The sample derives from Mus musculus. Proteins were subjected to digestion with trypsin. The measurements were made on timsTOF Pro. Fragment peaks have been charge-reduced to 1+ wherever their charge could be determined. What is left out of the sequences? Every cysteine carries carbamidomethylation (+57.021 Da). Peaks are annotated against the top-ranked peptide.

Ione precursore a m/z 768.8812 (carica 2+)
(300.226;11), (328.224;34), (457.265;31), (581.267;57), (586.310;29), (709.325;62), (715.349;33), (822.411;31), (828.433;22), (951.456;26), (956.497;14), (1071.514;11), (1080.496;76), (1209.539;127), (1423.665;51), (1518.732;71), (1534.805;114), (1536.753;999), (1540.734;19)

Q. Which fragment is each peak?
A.
| m/z | ion |
|---|---|
| 1536.753 | prec |
| 1209.539 | y9 |
| 1080.496 | y8 |
| 709.325 | y5 |
| 581.267 | y4 |
| 1423.665 | y10 |
| 328.224 | b2 |
| 715.349 | b5 |
| 457.265 | b3 |
| 822.411 | y6 |
| 586.310 | b4 |
| 951.456 | y7 |
| 828.433 | b6 |
| 956.497 | b7 |
| 300.226 | a2 |
| 1071.514 | b8 |

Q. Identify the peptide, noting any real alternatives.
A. LK[hydroxyisobutyryl]EEELQDYQR
Certainty: 0.90

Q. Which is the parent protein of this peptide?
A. Cingulin-like protein 1 (Cgnl1, Q6AW69), residues 1012 to 1022.

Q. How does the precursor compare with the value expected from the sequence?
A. +0.7 ppm, based on a calculated m/z of 768.8807.

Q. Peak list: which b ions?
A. b2, b3, b4, b5, b6, b7 and b8.